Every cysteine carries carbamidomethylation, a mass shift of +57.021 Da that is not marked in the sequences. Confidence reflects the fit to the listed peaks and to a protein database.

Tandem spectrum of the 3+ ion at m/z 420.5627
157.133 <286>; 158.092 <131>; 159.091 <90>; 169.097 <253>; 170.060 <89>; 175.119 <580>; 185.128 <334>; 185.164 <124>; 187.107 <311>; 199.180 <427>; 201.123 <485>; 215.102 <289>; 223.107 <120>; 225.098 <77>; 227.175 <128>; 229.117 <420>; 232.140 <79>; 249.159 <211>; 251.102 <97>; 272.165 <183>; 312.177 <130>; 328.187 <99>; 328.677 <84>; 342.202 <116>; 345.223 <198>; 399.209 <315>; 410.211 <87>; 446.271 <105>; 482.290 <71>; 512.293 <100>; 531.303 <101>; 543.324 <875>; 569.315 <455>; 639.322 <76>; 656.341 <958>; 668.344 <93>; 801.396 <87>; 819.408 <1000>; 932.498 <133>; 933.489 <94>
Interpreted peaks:
- 175.119: y1 +R
- 312.177: y2 +H
- 399.209: y3 +S
- 512.293: y4 +L
- 569.315: y5 +G
- 656.341: y6 +S
- 328.677: y6^2
- 819.408: y7 +Y
- 410.211: y7^2
- 932.498: y8 +I
- 215.102: b2 +VD
- 328.187: b3 +L
- 158.092: y1-17
- 639.322: y6-17
- 801.396: y7-18
- 187.107: a2
- 199.180: internal LI-28
- 201.123: internal LS
- 223.107: internal YS-28
- 225.098: internal SH
- 227.175: internal LI
- 229.117: internal DL
- 251.102: internal YS
- 342.202: internal DLI
ID: VDLIYSGLSHR
Posterior probability: 99%
Could also be: none close
Formula: C56H90N16O17
Theoretical neutral mass: 1258.6670 Da
Precursor mass error: -0.6 ppm
Backbone bonds with an ion: 9 of 10
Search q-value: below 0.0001
Residues whose order the peaks leave open: V1-D2

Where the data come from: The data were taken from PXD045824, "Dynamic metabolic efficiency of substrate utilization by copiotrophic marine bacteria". Species in the dataset: Alteromonas macleodii and Ruegeria pomeroyi DSS-3. Experimental condition: strain: DSS-3; material: cells; medium: acetate. The protein sample was treated with trypsin for digestion. The instrument used was Orbitrap Fusion.